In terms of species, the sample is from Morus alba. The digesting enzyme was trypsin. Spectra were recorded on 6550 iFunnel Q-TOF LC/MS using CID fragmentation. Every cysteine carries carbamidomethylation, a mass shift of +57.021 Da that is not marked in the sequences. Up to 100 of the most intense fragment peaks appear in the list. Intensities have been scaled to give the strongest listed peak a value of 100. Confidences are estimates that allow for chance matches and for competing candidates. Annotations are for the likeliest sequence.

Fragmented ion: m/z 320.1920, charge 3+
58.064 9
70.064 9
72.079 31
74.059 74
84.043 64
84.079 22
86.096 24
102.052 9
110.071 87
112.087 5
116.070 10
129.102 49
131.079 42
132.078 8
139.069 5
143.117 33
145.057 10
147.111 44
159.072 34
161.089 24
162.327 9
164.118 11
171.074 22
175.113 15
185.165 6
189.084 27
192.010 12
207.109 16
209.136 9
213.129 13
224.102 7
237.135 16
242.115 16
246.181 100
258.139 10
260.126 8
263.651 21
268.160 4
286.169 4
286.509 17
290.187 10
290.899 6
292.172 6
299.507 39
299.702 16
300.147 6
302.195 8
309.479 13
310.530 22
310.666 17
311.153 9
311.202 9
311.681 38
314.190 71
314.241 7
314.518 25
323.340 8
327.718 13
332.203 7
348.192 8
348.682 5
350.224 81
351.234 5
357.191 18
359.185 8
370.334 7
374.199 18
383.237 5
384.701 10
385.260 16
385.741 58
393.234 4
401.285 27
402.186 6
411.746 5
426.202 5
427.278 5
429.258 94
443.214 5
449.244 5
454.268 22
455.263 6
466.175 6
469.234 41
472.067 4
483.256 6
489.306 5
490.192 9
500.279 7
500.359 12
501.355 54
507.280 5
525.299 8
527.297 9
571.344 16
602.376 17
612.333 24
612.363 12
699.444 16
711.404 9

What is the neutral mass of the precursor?
Mass (neutral) 957.554 Da, computed as (m/z − 1.00728) × 3.

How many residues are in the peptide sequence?
It contains 9 residues.

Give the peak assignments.
147.11,y1 +K
246.18,y2 +V
489.31,y4 +KD
602.38,y5 +I
699.44,y6 +P
350.22,y6^2+
385.74,y7^2+ +A
429.26,y8^2+ +S
286.51,y8^3+
189.08,b2 +TS
260.13,b3 +A
357.19,b7^2+
129.10,y1-18
171.07,b2-18
242.12,b3-18
348.19,b7-18^2+
348.68,b7-17^2+
314.19,precursor-18^3+
314.52,precursor-17^3+
454.27,int(PIKD)
70.06,immonium P
72.08,immonium V
74.06,immonium T
86.10,immonium L/I

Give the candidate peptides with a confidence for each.
TSAPIKDVK
Estimated confidence: 99%